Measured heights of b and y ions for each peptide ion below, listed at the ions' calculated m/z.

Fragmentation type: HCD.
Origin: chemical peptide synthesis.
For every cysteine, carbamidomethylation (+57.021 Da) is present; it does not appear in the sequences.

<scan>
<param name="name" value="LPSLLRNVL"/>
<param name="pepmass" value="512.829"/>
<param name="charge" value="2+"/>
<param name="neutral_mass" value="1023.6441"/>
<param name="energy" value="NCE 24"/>
<masses>132.1019 211.1441 231.1703 298.1761 345.2133 397.7478 407.7609 411.2602 447.2820 456.2873 501.3144 524.3442 614.3984 680.4454 727.4825 794.4883 814.5145 893.5567 911.5673</masses>
<heights>6 12 1 5 1 1 3 4 33 100 5 2 12 1 6 2 35 4 14</heights>
<annotation>"y1" "b2" "y2" "b3" "y3" "b7^2" "y7^2" "b4" "b8^2" "y8^2" "y4" "b5" "y5" "b6" "y6" "b7" "y7" "b8" "y8"</annotation>
</scan>

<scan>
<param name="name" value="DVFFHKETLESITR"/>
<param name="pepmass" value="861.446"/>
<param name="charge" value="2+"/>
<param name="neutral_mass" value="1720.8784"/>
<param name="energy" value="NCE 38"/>
<masses>175.1190 215.1026 362.1711 476.2827 605.3253 607.3304 819.4570 948.4996 1076.5946 1213.6536 1360.7219</masses>
<heights>100 51 27 24 19 30 43 81 81 38 18</heights>
<annotation>"y1" "b2" "b3" "y4" "y5" "y10^2" "y7" "y8" "y9" "y10" "y11"</annotation>
</scan>

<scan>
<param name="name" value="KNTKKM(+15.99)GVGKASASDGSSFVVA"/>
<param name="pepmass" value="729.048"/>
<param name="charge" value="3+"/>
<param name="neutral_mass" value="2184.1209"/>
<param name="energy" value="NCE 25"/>
<masses>189.1234 243.1452 288.1918 452.2577 472.2878 580.3344 659.3690 666.3457 702.8850 760.3985 788.9092 832.4252 875.9412 949.4755 999.0096 1029.0203 1048.5438</masses>
<heights>25 1 2 1 1 1 1 90 1 4 1 3 13 55 100 1 2</heights>
<annotation>"y2" "b2" "y3" "b8^2" "b4" "b11^2" "b13^2" "y7" "b14^2" "b15^2" "b16^2" "b17^2" "b18^2" "b19^2" "b20^2" "y21^2" "b21^2"</annotation>
</scan>

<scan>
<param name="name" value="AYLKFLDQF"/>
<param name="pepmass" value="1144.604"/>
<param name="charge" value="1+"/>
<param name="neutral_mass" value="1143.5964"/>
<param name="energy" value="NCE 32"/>
<masses>235.1077 348.1918 409.1718 476.2867 623.3552 669.3243 736.4392 797.4192 851.4662 910.5033 979.5247</masses>
<heights>81 41 6 25 100 9 49 34 37 13 11</heights>
<annotation>"b2" "b3" "y3" "b4" "b5" "y5" "b6" "y6" "b7" "y7" "b8"</annotation>
</scan>

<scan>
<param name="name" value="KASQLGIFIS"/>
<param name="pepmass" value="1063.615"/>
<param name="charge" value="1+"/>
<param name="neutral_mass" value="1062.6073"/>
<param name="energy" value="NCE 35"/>
<masses>200.1394 219.1339 287.1714 366.2024 415.2299 528.3140 585.3355 649.3920 698.4196 845.4880 958.5720</masses>
<heights>18 3 15 2 24 50 52 2 100 67 35</heights>
<annotation>"b2" "y2" "b3" "y3" "b4" "b5" "b6" "y6" "b7" "b8" "b9"</annotation>
</scan>

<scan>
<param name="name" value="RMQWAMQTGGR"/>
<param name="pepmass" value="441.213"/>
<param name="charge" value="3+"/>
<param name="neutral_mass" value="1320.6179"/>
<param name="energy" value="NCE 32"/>
<masses>175.1190 195.6084 232.1404 259.6377 288.1489 289.1619 301.6470 325.1580 337.1656 390.2096 416.2075 518.2681 602.2867 649.3086 673.3239 720.3458 804.3644 932.4229</masses>
<heights>21 2 5 1 21 41 11 2 9 87 59 73 63 54 100 10 23 5</heights>
<annotation>"y1" "y4^2" "y2" "y5^2" "b2" "y3" "b4^2" "y6^2" "b5^2" "y4" "b3" "y5" "b4" "y6" "b5" "y7" "b6" "b7"</annotation>
</scan>

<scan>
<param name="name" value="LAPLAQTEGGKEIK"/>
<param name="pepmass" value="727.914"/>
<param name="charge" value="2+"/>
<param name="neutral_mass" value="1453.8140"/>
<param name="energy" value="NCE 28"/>
<masses>147.1128 185.1284 260.1969 282.1812 389.2395 395.2653 466.3024 495.2667 517.3344 530.7853 574.3559 587.3273 594.3610 598.3195 631.3774 635.8537 671.3723 695.4086 760.4199 824.4512 861.4677 881.4727 989.5262 1060.5634 1066.5891 1173.6473 1195.6317 1270.7002 1308.7158</masses>
<heights>3 2 4 5 1 2 2 1 1 2 1 1 1 1 3 100 7 1 2 1 5 1 5 8 1 2 2 4 1</heights>
<annotation>"y1" "b2" "y2" "b3" "y3" "b4" "b5" "y9^2" "y4" "y10^2" "y5" "y11^2" "b6" "b12^2" "y6" "y12^2" "y13^2" "b7" "y7" "b8" "y8" "b9" "y9" "y10" "b11" "y11" "b12" "y12" "b13"</annotation>
</scan>

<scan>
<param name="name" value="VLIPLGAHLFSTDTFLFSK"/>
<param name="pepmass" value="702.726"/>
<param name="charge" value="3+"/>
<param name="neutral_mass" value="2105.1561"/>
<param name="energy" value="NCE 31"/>
<masses>147.1128 213.1598 234.1448 326.2438 381.2133 494.2973 641.3657 721.8694 742.4134 785.8986 842.4407 857.4404 890.9670 947.5091 958.4880 1004.0511 1045.5200 1192.5885 1305.6725 1442.7314 1513.7686 1570.7900</masses>
<heights>3 94 12 8 12 5 2 6 6 9 7 2 100 21 3 2 9 13 6 3 1 1</heights>
<annotation>"y1" "b2" "y2" "b3" "y3" "y4" "y5" "y12^2" "y6" "y14^2" "y15^2" "y7" "y16^2" "y17^2" "y8" "y18^2" "y9" "y10" "y11" "y12" "y13" "y14"</annotation>
</scan>

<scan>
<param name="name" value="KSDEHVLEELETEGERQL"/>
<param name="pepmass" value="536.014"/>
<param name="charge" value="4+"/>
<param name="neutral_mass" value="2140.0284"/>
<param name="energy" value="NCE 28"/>
<masses>132.1019 260.1605 299.1350 301.6665 331.1612 348.6692 366.1878 394.1997 405.2112 416.2616 416.7116 437.2139 469.7325 470.8964 481.2329 534.2538 545.3042 590.7958 597.2627 602.3256 627.9657 655.3171 696.3311 705.8410 731.3682 770.3623 809.4152 832.4159 938.4578 941.4449 1067.5004 1180.5845</masses>
<heights>9 1 2 6 3 5 3 1 4 9 12 2 13 5 1 79 11 58 7 100 2 48 8 17 28 2 5 17 3 1 8 2</heights>
<annotation>"y1" "y2" "b5^2" "y5^2" "b3" "b6^2" "y6^2" "b10^3" "b7^2" "y3" "y7^2" "b11^3" "b8^2" "b12^3" "y8^2" "b9^2" "y4" "b10^2" "b5" "y5" "b16^3" "b11^2" "b6" "b12^2" "y6" "b13^2" "b7" "y7" "b8" "b16^2" "b9" "b10"</annotation>
</scan>

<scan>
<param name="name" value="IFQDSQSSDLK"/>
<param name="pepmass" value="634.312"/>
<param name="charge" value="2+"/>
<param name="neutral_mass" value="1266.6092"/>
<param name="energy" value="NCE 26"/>
<masses>147.1128 260.1969 261.1598 339.1768 375.2238 382.6929 389.2183 462.2558 504.2356 504.2453 549.2878 577.7698 591.2773 677.3464 719.3359 764.3785 806.3679 879.4054 1007.4640 1121.5110 1154.5323</masses>
<heights>13 25 79 1 7 1 23 11 58 58 25 62 3 10 3 31 2 83 100 1 24</heights>
<annotation>"y1" "y2" "b2" "y6^2" "y3" "y7^2" "b3" "y4" "y9^2" "b4" "y5" "y10^2" "b5" "y6" "b6" "y7" "b7" "y8" "y9" "b10" "y10"</annotation>
</scan>

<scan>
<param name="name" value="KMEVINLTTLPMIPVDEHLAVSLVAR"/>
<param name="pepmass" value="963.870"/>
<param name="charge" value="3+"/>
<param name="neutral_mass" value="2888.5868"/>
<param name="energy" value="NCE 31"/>
<masses>175.1190 246.1561 260.1427 345.2245 389.1853 414.7360 458.3085 483.2982 488.2537 515.7837 545.3406 547.8195 572.3257 601.3378 605.3329 620.8521 644.4090 654.8671 703.3936 715.4461 742.9144 759.9355 828.5302 873.9822 929.5125 930.5242 965.5891 981.0480 1030.5602 1031.5392 1031.5719 1088.1139 1094.6317 1123.5999 1143.6442 1145.1354 1201.6774 1209.6586 1308.7271 1371.7374 1405.7798 1484.8215 1518.8639 1746.9572</masses>
<heights>6 4 3 3 6 1 3 8 13 2 13 4 3 16 9 8 10 3 100 32 1 11 23 29 7 7 13 2 10 11 11 3 8 1 28 1 2 10 5 12 83 10 4 13</heights>
<annotation>"y1" "y2" "b2" "y3" "b3" "b7^2" "y4" "y9^2" "b4" "b9^2" "y5" "y10^2" "b10^2" "b5" "y11^2" "b11^2" "y6" "y12^2" "y13^2" "y7" "b13^2" "y14^2" "y8" "y16^2" "b8" "y17^2" "y9" "y18^2" "b9" "b18^2" "y19^2" "y20^2" "y10" "b20^2" "b10" "y21^2" "y22^2" "y11" "y12" "b12" "y13" "b13" "y14" "y16"</annotation>
</scan>

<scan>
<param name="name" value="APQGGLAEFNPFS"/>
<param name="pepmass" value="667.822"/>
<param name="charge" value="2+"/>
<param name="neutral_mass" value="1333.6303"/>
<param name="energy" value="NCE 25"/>
<masses>106.0499 169.0972 253.1183 297.1557 350.1711 354.1772 411.1987 464.2140 524.2827 595.3198 611.2824 724.3624 740.3250 811.3621 871.4308 985.4738 1038.4891</masses>
<heights>1 4 6 2 55 1 2 5 9 10 2 20 1 1 15 100 1</heights>
<annotation>"y1" "b2" "y2" "b3" "y3" "b4" "b5" "y4" "b6" "b7" "y5" "b8" "y6" "y7" "b9" "b10" "y10"</annotation>
</scan>

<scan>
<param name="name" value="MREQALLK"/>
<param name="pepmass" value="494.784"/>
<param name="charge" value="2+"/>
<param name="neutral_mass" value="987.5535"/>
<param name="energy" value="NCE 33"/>
<masses>147.1128 260.1969 273.1287 288.1489 308.6472 365.1892 373.2809 417.1915 444.3181 545.2501 572.3766 616.2872 729.3712 842.4553</masses>
<heights>43 24 3 2 10 2 2 2 1 10 1 71 100 41</heights>
<annotation>"y1" "y2" "b4^2" "b2" "b5^2" "b6^2" "y3" "b3" "y4" "b4" "y5" "b5" "b6" "b7"</annotation>
</scan>